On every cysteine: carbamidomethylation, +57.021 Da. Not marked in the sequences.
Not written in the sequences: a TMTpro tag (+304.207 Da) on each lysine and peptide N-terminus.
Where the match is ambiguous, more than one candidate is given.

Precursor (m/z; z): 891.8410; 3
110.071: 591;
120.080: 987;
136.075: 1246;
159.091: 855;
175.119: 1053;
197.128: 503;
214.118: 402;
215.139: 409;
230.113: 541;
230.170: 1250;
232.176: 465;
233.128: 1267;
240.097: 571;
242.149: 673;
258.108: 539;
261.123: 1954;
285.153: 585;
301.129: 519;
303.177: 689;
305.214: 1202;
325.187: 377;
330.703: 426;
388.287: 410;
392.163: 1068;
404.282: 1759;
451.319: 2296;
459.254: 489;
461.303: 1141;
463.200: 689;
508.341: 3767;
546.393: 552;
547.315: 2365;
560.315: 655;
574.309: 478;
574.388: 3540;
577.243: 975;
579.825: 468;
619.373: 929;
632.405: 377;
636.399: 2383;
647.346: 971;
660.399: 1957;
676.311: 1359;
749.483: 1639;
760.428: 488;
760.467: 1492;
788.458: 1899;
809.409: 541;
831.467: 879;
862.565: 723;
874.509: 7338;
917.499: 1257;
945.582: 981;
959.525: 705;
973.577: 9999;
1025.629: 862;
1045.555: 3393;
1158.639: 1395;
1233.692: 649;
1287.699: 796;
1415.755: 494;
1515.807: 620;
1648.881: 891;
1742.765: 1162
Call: VGIWNVPYMANVYLIQGK
Match confidence: secure
Mods: only the fixed ones; Molecular formula: C114[13C]14H199N25[15N]4O30S; Error: +0.1 ppm; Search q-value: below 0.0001; Protein match: Procollagen-lysine,2-oxoglutarate 5-dioxygenase 2 (Plod2, Q9R0B9); Protein positions: 453-470; Taxon: Mus musculus; Measured neutral mass: 2672.501 Da; Stretches of unproven order: P7-Y8, M9-V12
Identified fragments:
110.071: 591 = none;
120.080: 987 = none;
136.075: 1246 = immonium Y;
159.091: 855 = immonium W;
175.119: 1053 = none;
197.128: 503 = int. VP;
214.118: 402 = int. NV;
215.139: 409 = none;
230.113: 541 = none;
230.170: 1250 = none;
232.176: 465 = none;
233.128: 1267 = int. PY-28;
240.097: 571 = none;
242.149: 673 = int. IQ;
258.108: 539 = none;
261.123: 1954 = int. PY;
285.153: 585 = int. ANV;
301.129: 519 = int. WN;
303.177: 689 = none;
305.214: 1202 = whole tag;
325.187: 377 = none;
330.703: 426 = none;
388.287: 410 = none;
392.163: 1068 = int. PYM;
404.282: 1759 = b1;
451.319: 2296 = y1;
459.254: 489 = none;
461.303: 1141 = b2;
463.200: 689 = int. PYMA;
508.341: 3767 = y2;
546.393: 552 = a3;
547.315: 2365 = none;
560.315: 655 = none;
574.309: 478 = none;
574.388: 3540 = b3;
577.243: 975 = int. PYMAN;
579.825: 468 = none;
619.373: 929 = y3-17;
632.405: 377 = none;
636.399: 2383 = y3;
647.346: 971 = none;
660.399: 1957 = none;
676.311: 1359 = int. PYMANV;
749.483: 1639 = y4;
760.428: 488 = none;
760.467: 1492 = b4;
788.458: 1899 = none;
809.409: 541 = none;
831.467: 879 = none;
862.565: 723 = y5;
874.509: 7338 = b5;
917.499: 1257 = none;
945.582: 981 = a6;
959.525: 705 = none;
973.577: 9999 = b6;
1025.629: 862 = y6;
1045.555: 3393 = none;
1158.639: 1395 = none;
1233.692: 649 = b8;
1287.699: 796 = none;
1415.755: 494 = none;
1515.807: 620 = none;
1648.881: 891 = b12;
1742.765: 1162 = none

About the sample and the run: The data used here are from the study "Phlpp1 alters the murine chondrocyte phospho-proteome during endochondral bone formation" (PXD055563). Taxon: Mus musculus. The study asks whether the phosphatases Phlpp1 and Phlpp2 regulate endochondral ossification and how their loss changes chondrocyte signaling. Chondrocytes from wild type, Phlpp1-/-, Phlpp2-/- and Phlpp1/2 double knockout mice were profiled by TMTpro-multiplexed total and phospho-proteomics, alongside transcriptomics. Experimental condition: material: chondrocytes; extract: total protein (unenriched); fraction: 05. The proteins were cleaved with trypsin. The instrument in this experiment was Orbitrap Fusion Lumos.